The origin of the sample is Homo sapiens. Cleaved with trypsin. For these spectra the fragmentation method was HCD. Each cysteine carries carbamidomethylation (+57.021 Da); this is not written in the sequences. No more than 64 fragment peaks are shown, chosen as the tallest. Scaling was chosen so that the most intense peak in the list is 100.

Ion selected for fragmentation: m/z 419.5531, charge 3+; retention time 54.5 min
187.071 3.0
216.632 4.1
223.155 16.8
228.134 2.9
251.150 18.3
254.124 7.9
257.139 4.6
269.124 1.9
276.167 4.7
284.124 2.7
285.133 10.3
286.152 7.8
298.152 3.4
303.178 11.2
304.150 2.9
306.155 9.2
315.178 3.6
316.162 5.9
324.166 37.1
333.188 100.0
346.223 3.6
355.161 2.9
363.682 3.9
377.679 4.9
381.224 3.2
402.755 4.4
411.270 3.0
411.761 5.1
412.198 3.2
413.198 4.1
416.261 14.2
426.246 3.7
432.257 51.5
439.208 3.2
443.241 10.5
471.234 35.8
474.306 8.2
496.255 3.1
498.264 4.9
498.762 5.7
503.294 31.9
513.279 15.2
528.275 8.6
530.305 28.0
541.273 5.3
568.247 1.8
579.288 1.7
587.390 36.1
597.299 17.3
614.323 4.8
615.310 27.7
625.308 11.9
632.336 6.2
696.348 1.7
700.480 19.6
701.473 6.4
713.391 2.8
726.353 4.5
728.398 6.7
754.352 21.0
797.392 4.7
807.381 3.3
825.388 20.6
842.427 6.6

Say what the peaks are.
mz,ion
276.167,y2
333.188,y3
432.257,y4
216.632,y4++
503.294,y5
632.336,y6
324.166,b3
471.234,b4
625.308,b6
754.352,b7
377.679,b7++
825.388,b8
413.198,b8++
315.178,y3-H2O
316.162,y3-NH3
614.323,y6-H2O
615.310,y6-NH3
306.155,b3-H2O
304.150,b6-H2O++
807.381,b8-H2O
443.241,a4
726.353,a7
797.392,a8
187.071,GQ[Deamidated] internal
228.134,AVG internal
257.139,HF-CO internal
284.124,PGQ[Deamidated] internal
285.133,HF internal
355.161,PGQ[Deamidated]A internal
439.208,HFPG internal

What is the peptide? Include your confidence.
1. SVHFPGQ[Deamidated]AVGTR: high

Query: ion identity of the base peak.
m/z 333.188 corresponds to y3, i.e. the last 3 residues (GTR), charge 1+.